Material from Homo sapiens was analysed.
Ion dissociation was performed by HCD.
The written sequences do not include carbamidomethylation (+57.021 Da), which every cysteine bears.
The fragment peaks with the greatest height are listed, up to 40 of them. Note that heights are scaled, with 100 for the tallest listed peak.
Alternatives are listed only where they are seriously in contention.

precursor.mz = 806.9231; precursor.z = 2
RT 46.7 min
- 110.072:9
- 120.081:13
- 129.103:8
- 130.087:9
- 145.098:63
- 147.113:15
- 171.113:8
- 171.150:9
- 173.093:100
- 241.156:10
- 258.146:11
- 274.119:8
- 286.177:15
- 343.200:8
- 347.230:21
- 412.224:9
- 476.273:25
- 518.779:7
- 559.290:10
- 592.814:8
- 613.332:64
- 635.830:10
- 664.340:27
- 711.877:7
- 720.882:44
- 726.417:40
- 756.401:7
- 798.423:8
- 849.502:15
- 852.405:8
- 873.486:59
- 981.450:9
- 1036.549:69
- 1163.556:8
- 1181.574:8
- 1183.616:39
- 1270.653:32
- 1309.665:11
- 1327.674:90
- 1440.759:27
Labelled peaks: y1 147.11, y3 347.23, y4 476.27, y5 613.33, y6 726.42, y7 873.49, y8 1036.55, y8++ 518.78, y9 1183.62, y10 1270.65, y10++ 635.83, y11 1327.67, y11++ 664.34, y12 1440.76, y12++ 720.88, y13++ 756.40, b2 173.09, b3 286.18, b4 343.20, y1-H2O 129.10, y1-NH3 130.09, y11-H2O 1309.67, y12-H2O++ 711.88, b5-H2O 412.22, b6-H2O 559.29, a2 145.10, internal LG 171.11, internal LGS 258.15, H immonium 110.07, F immonium 120.08
Candidate: TALGSFYFLHESLK
Conf.: almost certain, 99%
Mods: none
Calculated monoisotopic mass: 1611.8297 Da
Precursor error: +1.2 ppm
Protein: Inositol polyphosphate-5-phosphatase A (INPP5A, Q14642)
Protein's organism: Homo sapiens
Stretches of unproven order: S12-L13